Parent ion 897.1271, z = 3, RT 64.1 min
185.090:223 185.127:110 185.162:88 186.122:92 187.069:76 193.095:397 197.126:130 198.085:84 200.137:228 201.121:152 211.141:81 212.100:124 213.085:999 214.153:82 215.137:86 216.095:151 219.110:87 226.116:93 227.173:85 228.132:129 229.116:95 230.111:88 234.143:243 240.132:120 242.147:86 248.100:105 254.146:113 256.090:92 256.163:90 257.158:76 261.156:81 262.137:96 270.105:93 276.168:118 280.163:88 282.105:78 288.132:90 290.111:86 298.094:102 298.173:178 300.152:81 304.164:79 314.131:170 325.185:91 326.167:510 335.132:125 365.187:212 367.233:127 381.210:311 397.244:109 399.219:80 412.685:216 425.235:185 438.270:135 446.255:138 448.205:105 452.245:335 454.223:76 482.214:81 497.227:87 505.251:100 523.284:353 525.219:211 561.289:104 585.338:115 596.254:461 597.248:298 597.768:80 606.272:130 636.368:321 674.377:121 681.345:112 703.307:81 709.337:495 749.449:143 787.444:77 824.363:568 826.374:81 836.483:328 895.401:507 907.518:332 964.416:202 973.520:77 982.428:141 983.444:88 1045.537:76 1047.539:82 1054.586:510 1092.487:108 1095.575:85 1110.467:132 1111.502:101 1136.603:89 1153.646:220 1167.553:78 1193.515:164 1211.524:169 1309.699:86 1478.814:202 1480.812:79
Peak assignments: 185.090 -> int PD-CO, 185.127 -> int AI, 187.069 -> int DA, 198.085 -> int SQ-H2O, 200.137 -> a2, 201.121 -> int SI, 212.100 -> int QT-H2O, 213.085 -> int PD, 216.095 -> int SQ, 219.110 -> int FA, 227.173 -> int IL, 228.132 -> b2, 229.116 -> int ID, 230.111 -> int QT, 234.143 -> y2, 256.163 -> int LAA, 298.094 -> int HC(cam), 300.152 -> int AID, 314.131 -> int TPD, 326.167 -> int PDI, 365.187 -> b3, 381.210 -> y3, 412.685 -> b7++, 425.235 -> int PDIV, 448.205 -> b8++, 452.245 -> y4, 482.214 -> int IHC(cam)A, 497.227 -> a4, 523.284 -> y5, 525.219 -> b4, 596.254 -> b5, 606.272 -> b11++, 636.368 -> y6, 681.345 -> a6, 703.307 -> b13-H2O++, 709.337 -> b6, 749.449 -> y7, 824.363 -> b7, 836.483 -> y8, 895.401 -> b8, 907.518 -> y9, 964.416 -> b9-H2O, 982.428 -> b9, 1047.539 -> y20++, 1054.586 -> y10, 1092.487 -> b10-H2O, 1153.646 -> y11, 1193.515 -> b11-H2O, 1211.524 -> b11, 1478.814 -> y14
Candidate: (cam)-GIHC(cam)AIDASQTPDIVFASILAAFSK
Probability: 75%
Observed mass: 2688.359 Da

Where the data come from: Sample conditions: genotype: wild type. For digestion, trypsin was used. Fragmented by HCD.